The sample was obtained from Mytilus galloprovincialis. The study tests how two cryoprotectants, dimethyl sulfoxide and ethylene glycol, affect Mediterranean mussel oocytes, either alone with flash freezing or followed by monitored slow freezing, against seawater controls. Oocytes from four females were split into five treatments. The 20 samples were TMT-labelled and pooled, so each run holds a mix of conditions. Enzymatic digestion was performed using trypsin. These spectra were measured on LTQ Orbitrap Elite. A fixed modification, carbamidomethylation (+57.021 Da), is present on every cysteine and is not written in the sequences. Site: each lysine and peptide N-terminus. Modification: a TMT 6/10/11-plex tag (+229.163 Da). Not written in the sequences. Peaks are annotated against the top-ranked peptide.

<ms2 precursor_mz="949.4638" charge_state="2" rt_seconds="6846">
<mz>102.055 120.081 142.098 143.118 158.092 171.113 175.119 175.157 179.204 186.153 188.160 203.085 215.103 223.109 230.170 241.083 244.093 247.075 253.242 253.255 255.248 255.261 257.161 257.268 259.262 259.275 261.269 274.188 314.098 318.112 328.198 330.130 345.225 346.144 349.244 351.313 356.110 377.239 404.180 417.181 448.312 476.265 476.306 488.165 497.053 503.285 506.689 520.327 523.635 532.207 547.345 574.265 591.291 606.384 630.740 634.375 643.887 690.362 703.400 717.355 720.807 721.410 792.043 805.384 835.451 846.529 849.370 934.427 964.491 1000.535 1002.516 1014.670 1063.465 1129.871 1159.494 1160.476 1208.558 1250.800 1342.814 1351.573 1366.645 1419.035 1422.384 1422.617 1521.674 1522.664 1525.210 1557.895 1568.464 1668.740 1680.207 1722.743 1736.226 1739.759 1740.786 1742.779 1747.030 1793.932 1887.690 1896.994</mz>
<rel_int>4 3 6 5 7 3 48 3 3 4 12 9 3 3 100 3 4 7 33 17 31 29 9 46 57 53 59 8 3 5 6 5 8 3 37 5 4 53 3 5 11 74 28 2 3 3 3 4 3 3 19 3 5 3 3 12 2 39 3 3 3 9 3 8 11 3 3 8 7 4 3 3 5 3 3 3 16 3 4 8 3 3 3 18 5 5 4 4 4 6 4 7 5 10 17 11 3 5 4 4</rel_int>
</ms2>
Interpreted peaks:
* 102.06 = imm E
* 120.08 = imm F
* 143.12 = int. VA-CO
* 158.09 = y1-NH3
* 171.11 = int. VA
* 175.12 = y1
* 203.09 = int. MA
* 215.10 = int. DV
* 230.17 = whole tag
* 244.09 = int. NE
* 247.08 = int. DM
* 257.16 = y2-NH3
* 274.19 = y2
* 318.11 = int. DMA
* 328.20 = y3-NH3
* 330.13 = int. DVD
* 345.23 = y3
* 346.14 = int. VDM
* 349.24 = a1
* 377.24 = b1
* 417.18 = int. VDMA
* 448.31 = a2
* 476.27 = y4
* 476.31 = b2
* 488.17 = int. NEED
* 547.35 = b3
* 574.27 = y5-NH3
* 591.29 = y5
* 606.38 = a4
* 634.38 = b4
* 690.36 = y6
* 703.40 = b5-H2O
* 721.41 = b5
* 805.38 = y7
* 835.45 = b6
* 934.43 = y8
* 964.49 = b7
* 1063.47 = y9
* 1159.49 = y10-H2O
* 1160.48 = y10-NH3
* 1208.56 = b9
* 1351.57 = y12
* 1422.62 = y13
* 1521.67 = y14
Proposed peptide: FVASSNEEDVDMAVR
Match confidence: very high, 99%
Mods: only the fixed ones | Elemental formula: C77[13C]4H129N20[15N]O29S | Calculated monoisotopic mass: 1896.9090 Da | Precursor mass error: +2.1 ppm | Cleavages seen: 14 of 14 | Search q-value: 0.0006 | Species: Mytilus galloprovincialis | Observed mass: 1896.913 Da